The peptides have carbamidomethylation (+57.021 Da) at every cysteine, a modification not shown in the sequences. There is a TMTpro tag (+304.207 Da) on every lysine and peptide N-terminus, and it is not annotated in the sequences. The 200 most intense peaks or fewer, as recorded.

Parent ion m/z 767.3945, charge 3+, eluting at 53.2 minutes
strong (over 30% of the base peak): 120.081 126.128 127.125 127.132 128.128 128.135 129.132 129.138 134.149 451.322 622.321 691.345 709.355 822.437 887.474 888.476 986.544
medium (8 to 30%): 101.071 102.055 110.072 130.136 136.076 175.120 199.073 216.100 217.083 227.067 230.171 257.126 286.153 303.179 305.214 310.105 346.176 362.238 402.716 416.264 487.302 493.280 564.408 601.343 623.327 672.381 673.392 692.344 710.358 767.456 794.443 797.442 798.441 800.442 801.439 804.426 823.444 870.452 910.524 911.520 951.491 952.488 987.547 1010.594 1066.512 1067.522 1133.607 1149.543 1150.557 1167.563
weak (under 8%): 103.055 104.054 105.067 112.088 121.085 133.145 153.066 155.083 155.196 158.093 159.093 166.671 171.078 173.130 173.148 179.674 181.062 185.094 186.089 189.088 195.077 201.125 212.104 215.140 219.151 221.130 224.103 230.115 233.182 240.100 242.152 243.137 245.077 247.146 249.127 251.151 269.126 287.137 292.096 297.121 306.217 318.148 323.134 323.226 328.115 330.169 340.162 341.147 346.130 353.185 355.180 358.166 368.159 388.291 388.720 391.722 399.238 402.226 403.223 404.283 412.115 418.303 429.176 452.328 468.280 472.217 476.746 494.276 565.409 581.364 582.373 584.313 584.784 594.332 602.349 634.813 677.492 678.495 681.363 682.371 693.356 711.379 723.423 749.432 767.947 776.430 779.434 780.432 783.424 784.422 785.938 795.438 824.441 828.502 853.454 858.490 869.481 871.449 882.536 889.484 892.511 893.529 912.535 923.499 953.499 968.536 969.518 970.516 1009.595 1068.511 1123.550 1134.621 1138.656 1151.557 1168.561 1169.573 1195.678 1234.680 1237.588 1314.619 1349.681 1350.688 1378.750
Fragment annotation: y1 175.120 | y2 303.179 | y3 416.264 | y4 487.302 | y5 601.343 | y6 672.381 | y7 800.442 | y8 887.474 | y9 986.544 | y10 1133.607 | y12 1349.681 | b1 362.238 | b2 493.280 | b3 622.321 | b4 709.355 | b5 822.437 | b6 951.491 | b7 1066.512 | b8 1167.563 | b9 1314.619 | y1-NH3 158.093 | y2-NH3 286.153 | y3-NH3 399.238 | y5-NH3 584.313 | y8-NH3 870.452 | y9-H2O 968.536 | y9-NH3 969.518 | b4-H2O 691.345 | b5-H2O 804.426 | b8-H2O 1149.543 | a3 594.332 | a4 681.363 | a5 794.443 | int. SL-CO 173.130 | int. AN 186.089 | int. ES-CO 189.088 | int. ES-H2O 199.073 | int. SL 201.125 | int. LE-CO 215.140 | int. SQ 216.100 | int. ES 217.083 | int. FV-CO 219.151 | int. ED-H2O 227.067 | int. LQ 242.152 | int. LE 243.137 | int. ED 245.077 | int. FV 247.146 | int. ANA 257.126 | int. SQA-H2O 269.126 | int. SQA 287.137 | int. ESL 330.169 | imm Q 101.071 | imm E 102.055 | imm M 104.054 | imm R-NH3 112.088 | imm F 120.081 | intact tag 305.214 | reporter ion 126.128 | reporter ion 127.125 | reporter ion 127.132 | reporter ion 128.128 | reporter ion 128.135 | reporter ion 129.132 | reporter ion 129.138 | reporter ion 130.136 | reporter ion 133.145 | reporter ion 134.149 | imm F+i 121.085 | intact tag+i 306.217 | y5+i 602.349 | b3+i 623.327 | a4+i 682.371 | b4-H2O+i 692.344 | b4+i 710.358 | y7+i 801.439 | b5+i 823.444 | b5+2i 824.441 | y8-NH3+i 871.449 | y8+i 888.476 | y8+2i 889.484 | b6+i 952.488 | b6+2i 953.499 | y9-NH3+i 970.516 | y9+i 987.547 | b7+i 1067.522 | b8+i 1168.561 | b8+2i 1169.573 | y12+i 1350.688
Plausible peptides:
* GMESLEDTFVSQANALQR [99%]
Monoisotopic mass: 2299.1439 Da | Intensity explained: 76% | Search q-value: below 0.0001 | Organism: Mus musculus | Precursor neutral mass: 2299.162 Da
Likely co-fragmented peptide: YLESLVQTQQQLIK (3+), giving y1 451.322 | y2 564.408 | b2 581.364 | y3 677.492 | b4 797.442 | b5 910.524 | b6 1009.595

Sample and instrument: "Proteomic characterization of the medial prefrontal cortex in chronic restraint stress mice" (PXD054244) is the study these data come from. In terms of species, the sample is from Mus musculus. Conditions of this sample: material: medial prefrontal cortex. Digestion enzyme: trypsin. The spectra were recorded on Orbitrap Fusion Lumos.